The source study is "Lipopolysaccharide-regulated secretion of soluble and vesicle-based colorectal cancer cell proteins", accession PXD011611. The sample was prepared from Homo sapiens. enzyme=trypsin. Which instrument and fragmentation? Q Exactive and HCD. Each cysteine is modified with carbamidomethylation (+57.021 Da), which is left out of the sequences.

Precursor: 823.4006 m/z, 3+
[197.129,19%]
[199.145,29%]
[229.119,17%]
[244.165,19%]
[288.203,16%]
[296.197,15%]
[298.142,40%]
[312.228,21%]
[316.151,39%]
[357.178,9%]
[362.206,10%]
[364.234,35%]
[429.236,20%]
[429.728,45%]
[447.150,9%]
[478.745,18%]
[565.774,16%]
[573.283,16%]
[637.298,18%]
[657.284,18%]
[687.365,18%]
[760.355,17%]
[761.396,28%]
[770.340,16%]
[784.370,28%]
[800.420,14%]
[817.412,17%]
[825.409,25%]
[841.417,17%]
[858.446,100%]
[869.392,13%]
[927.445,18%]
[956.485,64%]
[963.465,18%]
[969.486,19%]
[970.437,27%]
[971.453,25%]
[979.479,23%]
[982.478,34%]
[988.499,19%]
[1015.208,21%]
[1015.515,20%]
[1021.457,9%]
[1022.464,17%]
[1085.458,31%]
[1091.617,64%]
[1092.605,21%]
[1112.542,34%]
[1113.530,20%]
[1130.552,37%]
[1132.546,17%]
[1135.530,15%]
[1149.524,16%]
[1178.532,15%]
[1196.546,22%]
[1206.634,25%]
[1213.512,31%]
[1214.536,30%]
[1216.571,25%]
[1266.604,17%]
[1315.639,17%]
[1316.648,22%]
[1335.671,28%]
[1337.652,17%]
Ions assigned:
m/z 761.396: y6
m/z 858.446: y7 +P
m/z 429.728: y7 2+
m/z 1149.524: y20 2+
m/z 573.283: b6
m/z 800.420: b8 +LN
m/z 963.465: b9 +Y
m/z 841.417: y7-NH3
m/z 969.486: y8-H2O
m/z 1316.648: b13-H2O
Peptide: LGSSDILNYSGNLM[+15.9949]EPPFQNQK - 0.90
Mods: oxidation on M14
Explained intensity: 19%
Cleavages seen: 6 of 21
Protein match: Thioredoxin domain-containing protein 9 (TXNDC9, O14530)
Protein positions: 179-200
Precursor neutral mass: 2467.180 Da
Residues the ladder does not order: L1-G2, S3-I6, L7-N8, S10-E15, P17-K22